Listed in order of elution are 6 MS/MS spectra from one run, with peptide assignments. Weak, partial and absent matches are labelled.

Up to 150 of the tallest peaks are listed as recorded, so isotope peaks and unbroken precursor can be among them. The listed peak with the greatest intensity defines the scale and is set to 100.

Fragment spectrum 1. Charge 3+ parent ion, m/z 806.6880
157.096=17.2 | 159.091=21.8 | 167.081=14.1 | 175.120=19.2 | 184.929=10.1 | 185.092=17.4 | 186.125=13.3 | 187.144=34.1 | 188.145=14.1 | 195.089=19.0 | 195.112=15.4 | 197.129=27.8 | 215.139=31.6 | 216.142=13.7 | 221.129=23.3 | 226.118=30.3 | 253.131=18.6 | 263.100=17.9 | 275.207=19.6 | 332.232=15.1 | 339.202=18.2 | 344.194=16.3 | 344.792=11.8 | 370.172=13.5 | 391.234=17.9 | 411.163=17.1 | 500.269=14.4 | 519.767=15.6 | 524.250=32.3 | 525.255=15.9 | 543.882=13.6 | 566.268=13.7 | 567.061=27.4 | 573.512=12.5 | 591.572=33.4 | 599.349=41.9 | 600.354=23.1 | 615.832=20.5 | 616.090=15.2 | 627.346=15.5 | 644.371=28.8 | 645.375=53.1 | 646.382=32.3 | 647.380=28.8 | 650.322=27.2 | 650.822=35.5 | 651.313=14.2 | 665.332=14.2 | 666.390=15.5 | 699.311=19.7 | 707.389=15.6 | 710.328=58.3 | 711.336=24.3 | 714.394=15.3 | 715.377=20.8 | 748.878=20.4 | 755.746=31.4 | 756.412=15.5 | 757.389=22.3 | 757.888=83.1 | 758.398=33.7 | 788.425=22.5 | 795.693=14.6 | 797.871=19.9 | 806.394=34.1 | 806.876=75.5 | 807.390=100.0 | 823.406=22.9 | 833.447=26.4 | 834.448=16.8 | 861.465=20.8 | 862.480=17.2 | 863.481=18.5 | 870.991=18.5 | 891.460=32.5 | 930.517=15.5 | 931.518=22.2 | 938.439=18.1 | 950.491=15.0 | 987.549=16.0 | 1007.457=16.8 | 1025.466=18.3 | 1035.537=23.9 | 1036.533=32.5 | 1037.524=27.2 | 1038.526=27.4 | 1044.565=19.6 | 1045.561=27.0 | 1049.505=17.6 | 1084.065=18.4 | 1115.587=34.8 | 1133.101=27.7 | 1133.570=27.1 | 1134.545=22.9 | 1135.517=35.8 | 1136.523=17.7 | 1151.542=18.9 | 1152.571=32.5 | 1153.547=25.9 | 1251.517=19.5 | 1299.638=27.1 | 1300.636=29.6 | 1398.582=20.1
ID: HGTDLWIDSMNSAPSHS(+79.97)PEKK picked at isotope +1
P(correct): 0.70
Runners-up: none
Peaks accounted for:
y2	275.207
b2	195.089
b4	411.163
b5	524.250
b6	710.328
b7	823.406
b8	938.439
b9	1025.466
y6-98	707.389
y8-98	891.460
b9-18	1007.457
imm. W	159.091
b5 13C	525.255
b6 13C	711.336

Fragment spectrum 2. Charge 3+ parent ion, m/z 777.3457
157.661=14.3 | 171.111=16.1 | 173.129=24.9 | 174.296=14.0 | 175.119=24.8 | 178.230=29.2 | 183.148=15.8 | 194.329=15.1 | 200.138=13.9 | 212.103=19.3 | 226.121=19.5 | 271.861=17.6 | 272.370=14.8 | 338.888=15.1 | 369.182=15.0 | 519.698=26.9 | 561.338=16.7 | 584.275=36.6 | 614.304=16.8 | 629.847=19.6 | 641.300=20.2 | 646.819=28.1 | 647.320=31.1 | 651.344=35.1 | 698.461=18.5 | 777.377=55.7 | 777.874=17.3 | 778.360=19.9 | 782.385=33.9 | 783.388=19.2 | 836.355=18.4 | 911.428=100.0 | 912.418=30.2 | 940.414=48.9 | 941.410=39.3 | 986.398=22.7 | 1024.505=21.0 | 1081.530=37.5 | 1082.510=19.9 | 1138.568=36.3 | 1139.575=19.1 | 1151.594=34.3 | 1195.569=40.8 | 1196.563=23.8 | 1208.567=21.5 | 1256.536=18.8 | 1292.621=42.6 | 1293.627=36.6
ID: RKDSN(+0.98)GPS(+79.97)DPGGGIEMSEFIR
P(correct): 0.85
Runners-up: none
Mods: deamidation on N5 and phosphorylation on S8
Backbone bonds with an ion: 10 of 20
Peaks accounted for:
y1	175.119
y5	651.344
y6	782.385
y7	911.428
y8	1024.505
y9	1081.530
y10	1138.568
y11	1195.569
y12	1292.621
y12(2+)	646.819
y15(2+)	836.355
b9(2+)	519.698
b5-18	584.275
b6-18	641.300
b9-98	940.414
int(GI)	171.111
int(PGG)	212.103
y12(2+) 13C	647.320
y6 13C	783.388
b9-98 13C	941.410
y10 13C	1139.575
y11 13C	1196.563
y12 13C	1293.627

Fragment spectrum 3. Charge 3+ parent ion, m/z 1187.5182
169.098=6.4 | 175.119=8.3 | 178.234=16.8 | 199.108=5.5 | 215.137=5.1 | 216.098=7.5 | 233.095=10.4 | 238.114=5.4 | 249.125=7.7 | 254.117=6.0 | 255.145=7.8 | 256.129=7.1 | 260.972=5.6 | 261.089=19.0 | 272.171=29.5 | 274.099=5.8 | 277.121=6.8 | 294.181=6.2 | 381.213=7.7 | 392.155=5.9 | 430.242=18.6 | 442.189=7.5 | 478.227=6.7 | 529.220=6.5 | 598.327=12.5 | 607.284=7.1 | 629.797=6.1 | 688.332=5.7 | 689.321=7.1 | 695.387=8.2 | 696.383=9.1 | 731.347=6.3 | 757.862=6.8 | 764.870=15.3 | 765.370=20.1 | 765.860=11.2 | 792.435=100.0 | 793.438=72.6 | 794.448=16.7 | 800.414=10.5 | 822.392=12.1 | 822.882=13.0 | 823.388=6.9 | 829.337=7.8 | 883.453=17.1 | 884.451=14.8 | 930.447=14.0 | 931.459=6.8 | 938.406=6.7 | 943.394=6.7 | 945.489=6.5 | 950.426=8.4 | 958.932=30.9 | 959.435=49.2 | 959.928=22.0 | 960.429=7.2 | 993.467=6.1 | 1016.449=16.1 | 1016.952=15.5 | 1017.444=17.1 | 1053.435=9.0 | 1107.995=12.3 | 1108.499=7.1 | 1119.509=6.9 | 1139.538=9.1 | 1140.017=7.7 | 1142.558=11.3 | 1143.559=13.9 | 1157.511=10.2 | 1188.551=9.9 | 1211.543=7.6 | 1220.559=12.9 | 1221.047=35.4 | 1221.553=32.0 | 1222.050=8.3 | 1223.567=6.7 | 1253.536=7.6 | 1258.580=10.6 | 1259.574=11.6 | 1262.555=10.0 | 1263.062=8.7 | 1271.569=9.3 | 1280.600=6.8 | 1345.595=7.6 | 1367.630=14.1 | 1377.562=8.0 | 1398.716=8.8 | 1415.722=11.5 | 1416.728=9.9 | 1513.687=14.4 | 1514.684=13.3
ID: KGTTPSDLT(+79.97)PDDS(+79.97)PLQSFPASPTST(+79.97)PPPAPASR
P(correct): 0.50
Runners-up: KGTTPSDLT(+79.97)PDDS(+79.97)PLQSFPASPTS(+79.97)TPPPAPASR (0.20); KGTTPSDLT(+79.97)PDDS(+79.97)PLQSFPASPT(+79.97)STPPPAPASR (0.15)
Peaks accounted for, assuming the first:
y1	175.119
y4	430.242
y6	598.327
y7	695.387
y8	792.435
y12	1258.580
y12(2+)	629.797
y13	1345.595
y15	1513.687
b8	800.414
y9-18(2+)	478.227
y15-98	1415.722
y16-17(2+)	822.392
b2-17	169.098
b9-98	883.453
b13-98	1377.562
int(PAS)	256.129
int(LT(+79.97)P)	392.155
y8 13C	793.438
y8 13C2	794.448
b9-98 13C	884.451
y12 13C	1259.574
y15-98 13C	1416.728
y15 13C	1514.684

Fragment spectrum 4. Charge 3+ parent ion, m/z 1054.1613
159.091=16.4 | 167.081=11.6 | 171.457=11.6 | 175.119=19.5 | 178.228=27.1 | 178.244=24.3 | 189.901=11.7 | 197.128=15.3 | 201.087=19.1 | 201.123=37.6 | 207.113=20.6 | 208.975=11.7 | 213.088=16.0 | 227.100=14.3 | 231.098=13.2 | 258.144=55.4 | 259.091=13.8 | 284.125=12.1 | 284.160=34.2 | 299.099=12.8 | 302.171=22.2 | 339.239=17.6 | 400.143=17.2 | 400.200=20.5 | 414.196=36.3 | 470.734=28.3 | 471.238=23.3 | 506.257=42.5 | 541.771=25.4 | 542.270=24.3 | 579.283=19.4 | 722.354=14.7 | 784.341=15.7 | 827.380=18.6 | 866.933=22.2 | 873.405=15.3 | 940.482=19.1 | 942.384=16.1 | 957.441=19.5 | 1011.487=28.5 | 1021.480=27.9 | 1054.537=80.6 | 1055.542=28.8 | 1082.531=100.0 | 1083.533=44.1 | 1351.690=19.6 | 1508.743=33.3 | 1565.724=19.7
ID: RPSHEGYLAAPSLEGPGPDGDGQMQLVTS(+79.97)L picked at isotope +1
P(correct): 0.60
Runners-up: none
Peaks accounted for:
y2	299.099
y3	400.143
b7	827.380
b7(2+)	414.196
b8	940.482
b8(2+)	470.734
b9	1011.487
b9(2+)	506.257
b10	1082.531
b10(2+)	541.771
b14	1508.743
y2-98	201.123
y3-98	302.171
y6-18	722.354
b19-18(2+)	957.441
a10	1054.537
int(PD)	213.088
int(EGP)	284.125
b8(2+) 13C	471.238
b10(2+) 13C	542.270
a10 13C	1055.542
b10 13C	1083.533

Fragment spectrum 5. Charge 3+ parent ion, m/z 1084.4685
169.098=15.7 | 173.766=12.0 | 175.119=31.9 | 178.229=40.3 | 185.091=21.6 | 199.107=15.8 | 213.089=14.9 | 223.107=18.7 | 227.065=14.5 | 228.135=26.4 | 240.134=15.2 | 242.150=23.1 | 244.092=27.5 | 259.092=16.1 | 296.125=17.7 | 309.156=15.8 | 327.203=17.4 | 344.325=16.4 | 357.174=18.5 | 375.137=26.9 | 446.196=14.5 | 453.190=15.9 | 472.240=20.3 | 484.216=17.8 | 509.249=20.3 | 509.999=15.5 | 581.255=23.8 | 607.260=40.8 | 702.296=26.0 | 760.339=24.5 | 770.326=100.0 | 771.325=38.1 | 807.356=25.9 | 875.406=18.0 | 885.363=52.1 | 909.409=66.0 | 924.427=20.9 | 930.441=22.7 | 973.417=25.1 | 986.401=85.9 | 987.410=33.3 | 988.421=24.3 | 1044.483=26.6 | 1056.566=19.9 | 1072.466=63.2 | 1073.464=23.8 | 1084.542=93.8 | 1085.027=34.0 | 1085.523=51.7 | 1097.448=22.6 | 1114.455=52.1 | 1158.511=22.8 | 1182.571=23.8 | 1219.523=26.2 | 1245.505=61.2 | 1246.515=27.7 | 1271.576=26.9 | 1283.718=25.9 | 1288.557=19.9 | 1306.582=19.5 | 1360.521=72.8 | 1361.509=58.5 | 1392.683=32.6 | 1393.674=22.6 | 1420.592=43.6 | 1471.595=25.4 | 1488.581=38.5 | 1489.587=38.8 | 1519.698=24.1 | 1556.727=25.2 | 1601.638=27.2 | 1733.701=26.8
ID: VSQGHN(+0.98)GDLYFSNVMLQDMQTDYSC(+57.02)NAR
P(correct): 0.90
Runners-up: none
Mods: deamidation on N6 and carbamidomethylation on C25
Backbone bonds with an ion: 17 of 27
Peaks accounted for:
y1	175.119
y5	607.260
y6	770.326
y7	885.363
y8	986.401
y9	1114.455
y10	1245.505
y11	1360.521
y12	1488.581
y13	1601.638
y16(2+)	973.417
b5	509.249
b9	909.409
b10	1072.466
b11	1219.523
b12	1306.582
b13	1420.592
b14	1519.698
b14(2+)	760.339
y9-17	1097.448
b2-18	169.098
b9-18(2+)	446.196
b12-18	1288.557
b13-17(2+)	702.296
int(LQ)	242.150
int(QD)	244.092
int(LQD)	357.174
int(QDM)	375.137
y6 13C	771.325
y8 13C	987.410
y8 13C2	988.421
b10 13C	1073.464
y10 13C	1246.515
y12 13C	1489.587

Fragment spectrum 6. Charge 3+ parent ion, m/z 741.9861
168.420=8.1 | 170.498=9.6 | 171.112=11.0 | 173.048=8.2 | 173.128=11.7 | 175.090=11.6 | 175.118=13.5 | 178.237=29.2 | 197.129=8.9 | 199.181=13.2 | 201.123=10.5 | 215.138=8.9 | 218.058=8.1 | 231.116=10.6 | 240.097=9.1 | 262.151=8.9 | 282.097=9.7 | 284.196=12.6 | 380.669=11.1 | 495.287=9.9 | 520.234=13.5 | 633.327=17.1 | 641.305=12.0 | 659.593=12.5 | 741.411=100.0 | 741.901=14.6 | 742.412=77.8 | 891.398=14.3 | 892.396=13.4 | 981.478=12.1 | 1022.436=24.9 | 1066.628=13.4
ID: AMSMAS(+79.97)ILTNTMEELEESR picked at isotope +1
P(correct): 0.35
Runners-up: AMS(+79.97)MASILTNTMEELEESR picked at isotope +1 (0.25); AMSMASILT(+79.97)NTMEELEESR picked at isotope +1 (0.20); AMSMASILTNT(+79.97)MEELEESR picked at isotope +1 (0.10)
Peaks accounted for, assuming the first:
y1	175.118
y2	262.151
y4	520.234
y5	633.327
y7	891.398
y8	1022.436
a2	175.090
y7 13C	892.396

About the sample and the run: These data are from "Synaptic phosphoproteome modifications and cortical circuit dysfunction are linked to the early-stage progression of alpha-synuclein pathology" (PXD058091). The biological source of the sample is Mus musculus. Sample conditions: strain: C57; material: sensorimotor cortex homogenate; treatment: alpha-synuclein preformed fibrils; time: 3 months post-injection; extract: phosphopeptide enrichment (PolyMAC). Cleaved with trypsin. Mass spectrometer Orbitrap Fusion Lumos, fragmentation HCD.